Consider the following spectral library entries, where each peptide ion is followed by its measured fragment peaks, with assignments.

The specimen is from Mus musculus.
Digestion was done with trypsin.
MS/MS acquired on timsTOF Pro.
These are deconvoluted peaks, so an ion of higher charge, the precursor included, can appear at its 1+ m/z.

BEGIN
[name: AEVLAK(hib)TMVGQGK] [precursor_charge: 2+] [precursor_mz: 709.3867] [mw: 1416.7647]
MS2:
• 201.084,54 "b2"
• 300.152,85 "b3"
• 332.192,40 "y3"
• 385.247,30
• 389.212,254 "y4"
• 413.202,34
• 413.236,155 "b4"
• 457.262,58
• 484.274,180 "b5"
• 488.284,143 "y5"
• 551.806,31
• 558.314,43
• 619.323,190 "y6"
• 653.388,32
• 670.408,50 "a6"
• 680.400,48 "b6-H2O"
• 692.371,36
• 698.408,181 "b6"
• 701.356,84
• 720.369,435 "y7"
• 722.365,33
• 730.420,30
• 748.337,43
• 781.440,56 "b7-H2O"
• 799.454,72 "b7"
• 861.418,74
• 930.499,61 "b8"
• 934.502,425 "y8"
• 962.469,123
• 988.507,31 "y9-NH3"
• 1005.537,821 "y9"
• 1029.557,53 "b9"
• 1118.625,280 "y10"
• 1176.593,49
• 1176.609,76
• 1217.682,80
• 1217.694,227 "y11"
• 1328.712,33 "y12-H2O"
• 1399.754,205
• 1418.742,999
END
Probability correct: 0.90

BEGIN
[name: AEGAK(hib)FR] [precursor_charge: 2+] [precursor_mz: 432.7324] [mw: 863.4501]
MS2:
• 283.140,14
• 286.166,10
• 322.186,83 "y2"
• 329.140,24 "b4"
• 343.195,15 "GAK(hib) internal"
• 518.307,29 "y3-H2O"
• 519.298,14 "y3-NH3"
• 526.267,13
• 536.318,257 "y3"
• 543.279,47 "b5"
• 589.349,14
• 607.355,245 "y4"
• 645.368,17
• 664.378,440 "y5"
• 678.397,17
• 690.341,17 "b6"
• 717.409,14
• 730.386,39
• 761.307,12
• 775.406,83 "y6-H2O"
• 793.420,518 "y6"
• 803.405,92
• 846.450,24
• 864.456,999 "precursor"
END
Probability correct: 0.90